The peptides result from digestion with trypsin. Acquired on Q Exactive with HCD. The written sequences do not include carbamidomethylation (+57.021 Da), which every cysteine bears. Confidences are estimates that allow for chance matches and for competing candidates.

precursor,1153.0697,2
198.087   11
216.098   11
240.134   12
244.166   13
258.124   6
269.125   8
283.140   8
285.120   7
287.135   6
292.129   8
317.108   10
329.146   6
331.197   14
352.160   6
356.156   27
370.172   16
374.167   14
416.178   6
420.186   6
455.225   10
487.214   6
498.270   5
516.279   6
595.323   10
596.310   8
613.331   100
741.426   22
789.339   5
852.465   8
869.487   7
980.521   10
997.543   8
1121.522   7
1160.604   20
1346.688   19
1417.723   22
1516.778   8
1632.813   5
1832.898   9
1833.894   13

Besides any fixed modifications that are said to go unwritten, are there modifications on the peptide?
No modification to report.

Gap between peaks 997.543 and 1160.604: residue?
The spacing of 163.061 matches tyrosine (Y), whose residue mass is 163.063.

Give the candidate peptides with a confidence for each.
ASQSVSNDVAWYQQKPGQSPK
Reliability: very high

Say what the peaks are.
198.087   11 internal SQ-H2O
216.098   11 internal SQ
240.134   12 ?
244.166   13 y2
258.124   6 internal AW
269.125   8 b3-H2O
283.140   8 internal PGQ
285.120   7 ?
287.135   6 b3
292.129   8 internal YQ
317.108   10 internal SND
329.146   6 internal NDV
331.197   14 y3
352.160   6 ?
356.156   27 b4-H2O
370.172   16 internal PGQS
374.167   14 b4
416.178   6 internal VSND
420.186   6 internal YQQ
455.225   10 b5-H2O
487.214   6 ?
498.270   5 y5-H2O
516.279   6 y5
595.323   10 y6-H2O
596.310   8 y6-NH3
613.331   100 y6
741.426   22 y7
789.339   5 b8
852.465   8 y8-NH3
869.487   7 y8
980.521   10 y9-NH3
997.543   8 y9
1121.522   7 ?
1160.604   20 y10
1346.688   19 y11
1417.723   22 y12
1516.778   8 y13
1632.813   5 ?
1832.898   9 y16
1833.894   13 y16 isotope